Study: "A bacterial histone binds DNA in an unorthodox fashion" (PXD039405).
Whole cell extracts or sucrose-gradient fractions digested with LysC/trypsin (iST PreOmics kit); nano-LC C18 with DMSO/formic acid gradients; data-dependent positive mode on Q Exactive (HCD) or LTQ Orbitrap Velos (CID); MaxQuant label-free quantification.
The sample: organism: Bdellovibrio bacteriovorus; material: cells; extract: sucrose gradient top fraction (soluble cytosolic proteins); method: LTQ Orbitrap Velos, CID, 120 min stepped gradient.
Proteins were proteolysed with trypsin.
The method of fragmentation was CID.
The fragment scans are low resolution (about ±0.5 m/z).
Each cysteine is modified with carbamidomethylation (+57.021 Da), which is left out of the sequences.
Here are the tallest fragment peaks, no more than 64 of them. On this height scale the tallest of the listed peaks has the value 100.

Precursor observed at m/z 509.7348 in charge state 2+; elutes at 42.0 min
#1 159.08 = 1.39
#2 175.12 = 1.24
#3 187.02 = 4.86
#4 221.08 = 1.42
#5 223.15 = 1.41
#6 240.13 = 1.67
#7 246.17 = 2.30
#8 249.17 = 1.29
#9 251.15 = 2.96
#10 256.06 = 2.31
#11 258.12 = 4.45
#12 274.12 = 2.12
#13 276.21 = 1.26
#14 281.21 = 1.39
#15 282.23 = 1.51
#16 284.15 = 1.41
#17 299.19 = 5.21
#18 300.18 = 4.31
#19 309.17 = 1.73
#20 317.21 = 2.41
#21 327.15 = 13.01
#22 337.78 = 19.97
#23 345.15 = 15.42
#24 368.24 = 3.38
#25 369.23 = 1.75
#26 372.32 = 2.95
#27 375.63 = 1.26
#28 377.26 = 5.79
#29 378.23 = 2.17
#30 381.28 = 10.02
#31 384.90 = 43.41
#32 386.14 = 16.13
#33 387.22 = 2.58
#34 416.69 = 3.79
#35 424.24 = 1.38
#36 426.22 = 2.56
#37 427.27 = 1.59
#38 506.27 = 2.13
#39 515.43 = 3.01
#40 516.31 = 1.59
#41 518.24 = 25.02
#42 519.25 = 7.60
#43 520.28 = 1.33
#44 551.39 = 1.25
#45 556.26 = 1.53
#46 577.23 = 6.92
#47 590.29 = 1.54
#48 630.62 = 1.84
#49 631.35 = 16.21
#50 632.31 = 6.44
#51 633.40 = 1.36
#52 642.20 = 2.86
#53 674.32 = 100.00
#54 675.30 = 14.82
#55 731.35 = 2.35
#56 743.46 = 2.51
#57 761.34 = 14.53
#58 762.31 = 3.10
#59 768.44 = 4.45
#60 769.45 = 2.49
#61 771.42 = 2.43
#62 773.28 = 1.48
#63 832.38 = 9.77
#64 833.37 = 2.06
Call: ADASPAEMAR (confidence 99%)
Chemical formula: C40H67N13O16S; Intensity explained: 55%; Backbone bonds with an ion: 7 of 9; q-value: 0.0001
Marked peaks:
b2: 187.02
y2: 246.17
b3: 258.12
a4: 317.21
b4-H2O: 327.15
y6++: 337.78
b4: 345.15
y3: 377.26
y7++: 381.28
y8++: 416.69
y4: 506.27
y5: 577.23
b7: 642.20
y6: 674.32
y6 M+1: 675.30
y7: 761.34
y7 M+1: 762.31
y8: 832.38
y8 M+1: 833.37